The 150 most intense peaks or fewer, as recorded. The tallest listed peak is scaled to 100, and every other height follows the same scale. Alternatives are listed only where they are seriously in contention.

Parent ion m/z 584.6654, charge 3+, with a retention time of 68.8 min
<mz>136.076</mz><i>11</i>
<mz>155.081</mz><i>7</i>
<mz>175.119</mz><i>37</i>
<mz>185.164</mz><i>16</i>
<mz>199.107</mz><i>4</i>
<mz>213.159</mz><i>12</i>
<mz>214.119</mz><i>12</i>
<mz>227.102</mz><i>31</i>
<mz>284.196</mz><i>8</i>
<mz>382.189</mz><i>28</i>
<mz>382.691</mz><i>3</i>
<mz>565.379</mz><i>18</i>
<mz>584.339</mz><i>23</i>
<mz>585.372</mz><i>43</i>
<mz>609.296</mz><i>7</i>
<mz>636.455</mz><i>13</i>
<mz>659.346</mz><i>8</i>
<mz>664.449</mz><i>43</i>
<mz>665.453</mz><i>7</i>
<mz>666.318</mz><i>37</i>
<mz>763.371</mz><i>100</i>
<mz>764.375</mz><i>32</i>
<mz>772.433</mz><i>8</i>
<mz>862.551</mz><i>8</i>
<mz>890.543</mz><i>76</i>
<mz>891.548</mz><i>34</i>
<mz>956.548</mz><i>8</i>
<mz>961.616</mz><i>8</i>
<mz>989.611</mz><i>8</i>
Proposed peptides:
- LRPVVVPEVPGFSAER | 90%
Calculated monoisotopic mass: 1750.9730 Da
Intensity explained: 77%
Cleavages seen: 7 of 15
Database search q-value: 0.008
Precursor neutral mass: 1750.974 Da
Cleavage: one end was not made by the enzyme
Fragment assignments: 763.37 y7, 890.54 b8, 664.45 b6, 666.32 y6, 175.12 y1, 891.55 b8 M+1, 764.38 y7 M+1, 227.10 internal-PE, 382.19 y7^2, 565.38 b5, 636.46 a6, 862.55 a8, 961.62 a9, 989.61 b9, 155.08 internal-PG, 665.45 b6 M+1, 609.30 y5, 199.11 internal-PE-CO, 382.69 y7^2 M+1

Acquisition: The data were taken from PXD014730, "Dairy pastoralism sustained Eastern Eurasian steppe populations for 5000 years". Sample details: organism: Homo sapiens (ancient); material: dental calculus; extract: demineralized, SP3 protein extraction. Proteins were cut into peptides with trypsin. The spectra were recorded on Q Exactive.